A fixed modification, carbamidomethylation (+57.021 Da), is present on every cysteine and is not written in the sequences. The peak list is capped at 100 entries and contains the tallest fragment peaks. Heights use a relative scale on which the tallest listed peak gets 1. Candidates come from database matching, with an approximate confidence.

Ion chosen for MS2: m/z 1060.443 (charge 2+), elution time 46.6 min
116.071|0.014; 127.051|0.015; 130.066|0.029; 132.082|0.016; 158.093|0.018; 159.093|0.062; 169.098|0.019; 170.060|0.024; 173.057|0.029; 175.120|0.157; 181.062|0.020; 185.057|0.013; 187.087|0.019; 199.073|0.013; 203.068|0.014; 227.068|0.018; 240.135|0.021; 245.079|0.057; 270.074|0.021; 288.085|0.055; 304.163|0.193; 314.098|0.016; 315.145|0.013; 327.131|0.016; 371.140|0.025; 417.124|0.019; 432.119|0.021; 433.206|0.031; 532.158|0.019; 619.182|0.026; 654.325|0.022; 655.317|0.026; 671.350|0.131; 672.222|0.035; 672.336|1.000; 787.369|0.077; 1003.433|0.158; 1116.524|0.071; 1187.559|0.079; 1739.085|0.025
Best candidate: DGDEDSWQALSEDPAAQ(+0.98)ER
Estimated confidence: 0.99
Chemical formula: C86H126N24O39 | Theoretical neutral mass: 2118.8614 Da | From protein: Metallo-beta-lactamase domain-containing protein 1 (MBLAC1, A4D2B0) | Protein positions: 197-215 | Protein's organism: Homo sapiens | Order not fixed by the main ion series: D1-G2, W7-Q8, S11-E12, P14-A16
Assigned peaks:
158.093: y1-NH3
159.093: Imm-W
169.098: internal-PA
173.057: b2
175.120: y1
185.057: internal-DS-H2O
203.068: internal-DS
227.068: internal-DE-H2O
240.135: internal-PAA
245.079: internal-DE
270.074: b3-H2O
288.085: b3
304.163: y2
315.145: internal-WQ
417.124: b4
433.206: y3
532.158: b5
619.182: b6
654.325: y6-H2O
655.317: y6-NH3
672.336: y6
787.369: y7
1003.433: y9
1116.524: y10
1187.559: y11

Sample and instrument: The sample derives from Homo sapiens. The protein sample was treated with trypsin for digestion. Which fragmentation method? HCD.